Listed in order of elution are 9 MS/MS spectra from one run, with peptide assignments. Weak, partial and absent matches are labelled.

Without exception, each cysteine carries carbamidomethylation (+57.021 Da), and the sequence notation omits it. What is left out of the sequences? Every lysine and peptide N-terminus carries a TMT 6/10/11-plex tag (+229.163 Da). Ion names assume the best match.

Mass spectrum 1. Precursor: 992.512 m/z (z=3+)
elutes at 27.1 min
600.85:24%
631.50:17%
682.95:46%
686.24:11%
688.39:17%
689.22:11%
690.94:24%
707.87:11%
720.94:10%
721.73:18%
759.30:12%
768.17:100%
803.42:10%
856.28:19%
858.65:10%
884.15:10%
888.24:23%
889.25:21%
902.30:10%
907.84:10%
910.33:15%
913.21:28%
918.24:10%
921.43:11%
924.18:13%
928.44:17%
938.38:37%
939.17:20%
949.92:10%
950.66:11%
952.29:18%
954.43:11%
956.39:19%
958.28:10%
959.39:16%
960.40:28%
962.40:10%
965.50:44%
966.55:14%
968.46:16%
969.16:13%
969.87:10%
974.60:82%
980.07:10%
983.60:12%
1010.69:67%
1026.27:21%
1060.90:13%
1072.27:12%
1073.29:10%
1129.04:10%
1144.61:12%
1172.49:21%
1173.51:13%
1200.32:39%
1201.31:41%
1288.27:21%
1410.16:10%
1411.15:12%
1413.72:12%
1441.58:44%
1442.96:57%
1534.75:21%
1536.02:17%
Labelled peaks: [(688.39, "y5"), (759.30, "y6"), (856.28, "y7"), (913.21, "y8"), (1010.69, "y9"), (682.95, "y13++"), (1534.75, "y15"), (768.17, "y15++"), (803.42, "y16++"), (888.24, "y18++"), (924.18, "y19++"), (952.29, "y20++"), (902.30, "b7"), (1072.27, "b9"), (1200.32, "b11"), (600.85, "b11++"), (1441.58, "b14"), (983.60, "b20++"), (1144.61, "b24++"), (956.39, "b8-NH3"), (974.60, "b20-H2O++")]
Best match: GDRGETGAVGAP[Oxidation]GAP[Oxidation]GPP[Oxidation]GSPGPAGPTGK (very low, 30%)

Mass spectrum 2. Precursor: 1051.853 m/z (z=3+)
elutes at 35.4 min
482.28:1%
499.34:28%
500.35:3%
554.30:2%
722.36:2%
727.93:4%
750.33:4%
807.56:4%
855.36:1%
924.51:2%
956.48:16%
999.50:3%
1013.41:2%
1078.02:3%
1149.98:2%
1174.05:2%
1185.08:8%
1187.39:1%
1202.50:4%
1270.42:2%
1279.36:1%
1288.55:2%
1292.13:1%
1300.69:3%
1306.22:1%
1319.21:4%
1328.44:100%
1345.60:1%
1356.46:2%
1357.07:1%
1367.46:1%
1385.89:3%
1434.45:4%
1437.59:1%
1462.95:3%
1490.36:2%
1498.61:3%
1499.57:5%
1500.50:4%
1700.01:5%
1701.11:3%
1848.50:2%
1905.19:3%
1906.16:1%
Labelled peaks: [(499.34, "y5"), (999.50, "y11"), (727.93, "y15++"), (1174.05, "y25++"), (1202.50, "y26++"), (1300.69, "y28++"), (1385.89, "y30++"), (1434.45, "y31++"), (956.48, "y31+++"), (807.56, "b7"), (1700.01, "b17"), (1078.02, "b21++"), (1328.44, "b27++"), (1319.21, "b27-H2O++"), (1701.11, "b17 isotope")]
Best match: GPP[Oxidation]GPVGPP[Oxidation]GLTGPAGEP[Oxidation]GREGSP[Oxidation]GADGPP[Oxidation]GR (medium, 70%)

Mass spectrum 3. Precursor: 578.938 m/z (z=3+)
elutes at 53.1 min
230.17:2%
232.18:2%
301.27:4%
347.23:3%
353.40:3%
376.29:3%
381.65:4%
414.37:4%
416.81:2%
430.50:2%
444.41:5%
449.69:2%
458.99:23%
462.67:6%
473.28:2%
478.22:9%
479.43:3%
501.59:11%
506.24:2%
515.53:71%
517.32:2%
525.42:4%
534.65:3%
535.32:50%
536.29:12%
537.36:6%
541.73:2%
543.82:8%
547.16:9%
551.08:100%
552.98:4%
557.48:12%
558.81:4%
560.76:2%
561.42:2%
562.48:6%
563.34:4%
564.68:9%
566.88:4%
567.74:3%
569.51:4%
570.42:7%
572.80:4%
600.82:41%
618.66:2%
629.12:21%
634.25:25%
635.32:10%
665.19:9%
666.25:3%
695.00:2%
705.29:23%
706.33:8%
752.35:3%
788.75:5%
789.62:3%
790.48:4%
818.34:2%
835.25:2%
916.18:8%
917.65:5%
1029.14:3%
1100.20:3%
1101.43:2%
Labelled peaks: [(232.18, "y2"), (347.23, "y3"), (478.22, "y4"), (634.25, "y6"), (705.29, "y7"), (818.34, "y8"), (665.19, "b3"), (515.53, "b7++"), (551.08, "b8++"), (629.12, "b10++"), (541.73, "b8-H2O++"), (535.32, "y11++ or y5"), (635.32, "y6 isotope"), (666.25, "b3 isotope"), (706.33, "y7 isotope")]
Best match: CDCPPGLAVGMDGR picked at isotope +1 (high, 99%)
PTMs: only the fixed ones
Intensity explained: 56%
Backbone bonds with an ion: 7 of 13
Taxon: Homo sapiens
Residues whose order the peaks leave open: C1-C3, P4-G6, V9-G10, G13-R14

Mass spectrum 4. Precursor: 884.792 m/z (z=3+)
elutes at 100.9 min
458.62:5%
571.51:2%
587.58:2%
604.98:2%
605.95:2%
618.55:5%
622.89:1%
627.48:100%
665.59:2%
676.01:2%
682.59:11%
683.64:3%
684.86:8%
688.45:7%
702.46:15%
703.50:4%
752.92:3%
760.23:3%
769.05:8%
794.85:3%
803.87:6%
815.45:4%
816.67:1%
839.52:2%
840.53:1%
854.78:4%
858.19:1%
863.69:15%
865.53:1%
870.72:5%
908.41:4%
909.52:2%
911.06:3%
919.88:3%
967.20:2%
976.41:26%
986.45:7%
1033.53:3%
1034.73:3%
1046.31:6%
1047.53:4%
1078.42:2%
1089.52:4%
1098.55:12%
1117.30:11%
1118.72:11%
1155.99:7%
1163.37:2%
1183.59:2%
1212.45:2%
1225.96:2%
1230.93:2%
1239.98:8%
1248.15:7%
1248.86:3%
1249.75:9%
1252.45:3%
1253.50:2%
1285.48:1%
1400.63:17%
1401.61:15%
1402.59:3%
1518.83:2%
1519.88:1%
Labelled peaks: [(682.59, "y6"), (976.41, "y19++"), (1033.53, "y20++"), (702.46, "b4"), (815.45, "b5"), (1117.30, "b8"), (1400.63, "b11"), (1239.98, "b22++"), (683.64, "y6 isotope"), (703.50, "b4 isotope"), (1401.61, "b11 isotope")]
Best match: LDEDLCAAPAN[Deamidated]GGNVSRPPVTLR (fairly high, 85%); or LDEDLCAAPANGGN[Deamidated]VSRPPVTLR (very low, 10%)
Positional isomers that this scan does not fully resolve.
PTMs: deamidation on N11
Intensity explained: 28%
Backbone bonds with an ion: 7 of 22
Taxon: Homo sapiens
Residues whose order the peaks leave open: L1-E3, C6-A8, P9-N11, G12-R17, P18-L22

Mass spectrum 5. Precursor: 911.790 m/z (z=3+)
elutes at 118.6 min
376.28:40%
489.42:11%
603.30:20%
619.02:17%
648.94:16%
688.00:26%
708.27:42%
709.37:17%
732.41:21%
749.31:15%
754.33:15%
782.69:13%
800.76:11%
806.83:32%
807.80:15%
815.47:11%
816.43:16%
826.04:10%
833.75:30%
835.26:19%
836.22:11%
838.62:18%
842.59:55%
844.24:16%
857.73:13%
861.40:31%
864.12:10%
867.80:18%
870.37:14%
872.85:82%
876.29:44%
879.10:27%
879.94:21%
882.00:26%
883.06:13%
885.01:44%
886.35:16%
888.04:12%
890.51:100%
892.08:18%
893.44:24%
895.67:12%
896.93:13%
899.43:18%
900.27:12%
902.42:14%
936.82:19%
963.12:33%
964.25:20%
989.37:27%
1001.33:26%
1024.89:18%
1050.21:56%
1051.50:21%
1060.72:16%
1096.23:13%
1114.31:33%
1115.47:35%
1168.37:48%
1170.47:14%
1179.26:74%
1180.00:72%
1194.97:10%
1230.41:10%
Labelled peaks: [(376.28, "y1"), (603.30, "y3"), (732.41, "y4"), (861.40, "y5"), (989.37, "y6"), (1230.41, "y8"), (842.59, "y12++"), (886.35, "y13++"), (1115.47, "y18++"), (1194.97, "y19++"), (835.26, "b5"), (892.08, "b6"), (963.12, "b7"), (1050.21, "b8"), (688.00, "b11++"), (816.43, "b13++"), (872.85, "b14++"), (936.82, "b15++"), (1001.33, "b16++"), (1179.26, "b19++"), (1170.47, "b19-H2O++"), (836.22, "b5 isotope"), (964.25, "b7 isotope")]
Best match: N[Deamidated]CGCLGASPNLEQLQEENLK (fairly high, 95%)
PTMs: deamidation on N1
Intensity explained: 42%
Backbone bonds with an ion: 14 of 19
Taxon: Homo sapiens
Residues whose order the peaks leave open: G3-L5, P9-L11, N18-L19

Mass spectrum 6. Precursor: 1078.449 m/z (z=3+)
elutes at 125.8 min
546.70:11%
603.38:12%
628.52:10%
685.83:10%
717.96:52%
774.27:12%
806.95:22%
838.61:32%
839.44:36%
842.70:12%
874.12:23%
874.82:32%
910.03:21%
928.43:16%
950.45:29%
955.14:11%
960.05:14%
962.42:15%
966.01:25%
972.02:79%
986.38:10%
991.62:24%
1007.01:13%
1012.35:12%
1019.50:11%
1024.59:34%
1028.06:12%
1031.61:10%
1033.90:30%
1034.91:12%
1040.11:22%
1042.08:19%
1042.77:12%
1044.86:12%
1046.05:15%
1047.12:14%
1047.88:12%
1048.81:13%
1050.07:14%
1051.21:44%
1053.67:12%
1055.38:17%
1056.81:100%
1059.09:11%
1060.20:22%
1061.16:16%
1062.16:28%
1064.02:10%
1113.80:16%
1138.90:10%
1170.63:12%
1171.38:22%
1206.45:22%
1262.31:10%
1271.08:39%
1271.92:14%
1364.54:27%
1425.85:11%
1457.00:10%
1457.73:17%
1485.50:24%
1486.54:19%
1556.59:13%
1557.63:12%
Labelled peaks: [(1485.50, "y13"), (1556.59, "y14"), (546.70, "b7++"), (603.38, "b8++"), (717.96, "b10++"), (774.27, "b11++"), (874.82, "b13++"), (991.62, "b15++"), (1113.80, "b17++"), (1171.38, "b18++"), (1206.45, "b19++"), (1271.08, "b20++"), (1364.54, "b22++"), (1457.00, "b24++"), (972.02, "b24+++"), (1486.54, "y13 isotope"), (1557.63, "y14 isotope")]
Best match: DM[Oxidation]MANFHLNDLEAPHEDDAEGEGEWD picked at isotope +1 (fairly high, 85%)
PTMs: oxidation on M2
Intensity explained: 32%
Backbone bonds with an ion: 13 of 25
Taxon: Homo sapiens
Residues whose order the peaks leave open: D1-H7, N9-D10, P14-H15, E16-D17, G21-E22, G23-E24, W25-D26

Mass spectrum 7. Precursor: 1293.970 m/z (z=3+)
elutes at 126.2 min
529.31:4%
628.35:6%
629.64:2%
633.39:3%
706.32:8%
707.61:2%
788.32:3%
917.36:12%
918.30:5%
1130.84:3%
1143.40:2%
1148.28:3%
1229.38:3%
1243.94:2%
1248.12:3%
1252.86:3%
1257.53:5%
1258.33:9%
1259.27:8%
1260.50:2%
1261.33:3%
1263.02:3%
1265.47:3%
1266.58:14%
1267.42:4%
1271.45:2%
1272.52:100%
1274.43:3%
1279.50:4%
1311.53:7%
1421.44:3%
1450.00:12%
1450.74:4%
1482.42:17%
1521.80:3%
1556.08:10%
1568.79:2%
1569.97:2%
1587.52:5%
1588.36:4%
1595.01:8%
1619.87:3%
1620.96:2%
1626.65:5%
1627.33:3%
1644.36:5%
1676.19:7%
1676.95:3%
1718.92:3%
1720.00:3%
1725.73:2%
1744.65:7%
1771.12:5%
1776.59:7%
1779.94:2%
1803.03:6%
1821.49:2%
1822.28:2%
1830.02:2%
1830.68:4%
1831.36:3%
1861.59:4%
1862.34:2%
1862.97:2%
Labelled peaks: [(706.32, "y6"), (1265.47, "y9"), (633.39, "y9++"), (1568.79, "y12"), (1311.53, "y21++"), (1482.42, "y24++"), (1626.65, "y26++"), (1676.19, "y27++"), (1725.73, "y28++"), (529.31, "b3"), (628.35, "b4"), (788.32, "b5"), (917.36, "b6"), (1143.40, "b8"), (1258.33, "b9"), (1619.87, "b12"), (1718.92, "b13"), (1803.03, "b28++"), (918.30, "b6 isotope"), (1259.27, "b9 isotope"), (1569.97, "y12 isotope"), (1620.96, "b12 isotope"), (1720.00, "b13 isotope")]
Best match: VTVVCEPEDYVVVSTEM[Oxidation]Q[Deamidated]SSESKDTSLETR (medium, 65%); or VTVVCEPEDYVVVSTEM[Oxidation]QSSESKDTSLETR picked at isotope +1 (very low, 25%)
Deamidation and a 13C precursor both add about 1 Da.
Taxon: Homo sapiens

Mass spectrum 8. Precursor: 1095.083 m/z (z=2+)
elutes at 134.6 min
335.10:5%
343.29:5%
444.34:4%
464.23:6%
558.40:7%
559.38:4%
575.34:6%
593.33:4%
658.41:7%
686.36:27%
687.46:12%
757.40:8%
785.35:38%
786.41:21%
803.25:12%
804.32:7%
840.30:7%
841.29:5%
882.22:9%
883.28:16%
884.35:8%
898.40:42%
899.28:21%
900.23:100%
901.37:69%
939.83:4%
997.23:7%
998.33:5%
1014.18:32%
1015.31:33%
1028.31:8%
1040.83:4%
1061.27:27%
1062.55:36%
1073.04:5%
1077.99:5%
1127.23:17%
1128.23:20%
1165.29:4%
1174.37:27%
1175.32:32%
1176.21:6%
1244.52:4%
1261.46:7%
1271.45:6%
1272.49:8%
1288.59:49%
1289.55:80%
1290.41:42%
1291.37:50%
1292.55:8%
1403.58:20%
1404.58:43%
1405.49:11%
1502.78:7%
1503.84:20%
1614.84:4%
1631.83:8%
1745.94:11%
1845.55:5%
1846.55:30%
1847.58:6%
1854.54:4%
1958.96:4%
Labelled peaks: [(335.10, "y2"), (464.23, "y3"), (803.25, "y6"), (900.23, "y7"), (1015.31, "y8"), (1128.23, "y9"), (1291.37, "y10"), (1404.58, "y11"), (1503.84, "y12"), (1631.83, "y13"), (1745.94, "y14"), (1846.55, "y15"), (343.29, "b1"), (444.34, "b2"), (558.40, "b3"), (686.36, "b4"), (785.35, "b5"), (898.40, "b6"), (1061.27, "b7"), (1174.37, "b8"), (1289.55, "b9"), (882.22, "y7-H2O"), (883.28, "y7-NH3"), (997.23, "y8-H2O"), (1271.45, "b9-H2O"), (1272.49, "b9-NH3"), (658.41, "a4"), (757.40, "a5"), (687.46, "b4 isotope"), (786.41, "b5 isotope"), (804.32, "y6 isotope"), (884.35, "y7-NH3 isotope"), (899.28, "b6 isotope"), (901.37, "y7 isotope"), (1290.41, "b9 isotope"), (1292.55, "y10 isotope"), (1405.49, "y11 isotope"), (1847.58, "y15 isotope")]
Best match: ITNQVIYLN[Deamidated]PPIEECR (fairly high, 90%)
PTMs: deamidation on N9
Intensity explained: 75%
Backbone bonds with an ion: 12 of 15
Taxon: Homo sapiens
Residues whose order the peaks leave open: P11-E13, C15-R16

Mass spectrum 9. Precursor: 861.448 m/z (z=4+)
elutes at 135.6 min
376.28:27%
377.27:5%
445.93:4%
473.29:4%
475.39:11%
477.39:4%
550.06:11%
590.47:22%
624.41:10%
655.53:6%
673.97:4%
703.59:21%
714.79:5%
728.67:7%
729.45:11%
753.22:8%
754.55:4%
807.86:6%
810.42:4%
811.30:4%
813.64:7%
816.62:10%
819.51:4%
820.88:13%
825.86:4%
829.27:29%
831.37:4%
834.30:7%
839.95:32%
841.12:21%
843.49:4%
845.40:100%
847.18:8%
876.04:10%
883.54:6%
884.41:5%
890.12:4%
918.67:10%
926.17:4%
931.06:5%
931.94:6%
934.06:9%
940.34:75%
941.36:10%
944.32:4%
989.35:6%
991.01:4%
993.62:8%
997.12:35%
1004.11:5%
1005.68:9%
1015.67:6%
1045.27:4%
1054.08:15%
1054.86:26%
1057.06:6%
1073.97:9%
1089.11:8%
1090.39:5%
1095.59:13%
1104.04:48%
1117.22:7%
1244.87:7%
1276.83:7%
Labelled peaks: [(376.28, "y1"), (477.39, "y2"), (624.41, "y3"), (753.22, "y4"), (445.93, "y5++"), (1005.68, "y6"), (993.62, "y14++"), (550.06, "b6++"), (655.53, "b8++"), (820.88, "b11++"), (934.06, "b13++"), (1015.67, "b14++"), (1089.11, "b15++"), (940.34, "b20+++")]
Best match: ASQKPQPNFPSPEYM[Oxidation]IFDHEFTK picked at isotope +1 (fairly high, 90%)
PTMs: oxidation on M15
Intensity explained: 25%
Backbone bonds with an ion: 13 of 22
Taxon: Homo sapiens
Residues whose order the peaks leave open: A1-Q6, P7-N8, P10-S11, P12-E13, I16-F17

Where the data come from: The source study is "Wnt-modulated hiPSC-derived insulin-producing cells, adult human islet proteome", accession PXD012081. The sample was sourced from Homo sapiens. Sample conditions: run type: fraction series; material: hiPSC-derived pancreatic endocrine cells and adult pancreatic islets (mixed in TMT pool); extract: basic pH reversed-phase peptide fraction. The peptides result from digestion with trypsin. The instrument was Orbitrap Fusion, and the fragmentation method was CID. Fragment m/z values are accurate only to about 0.5.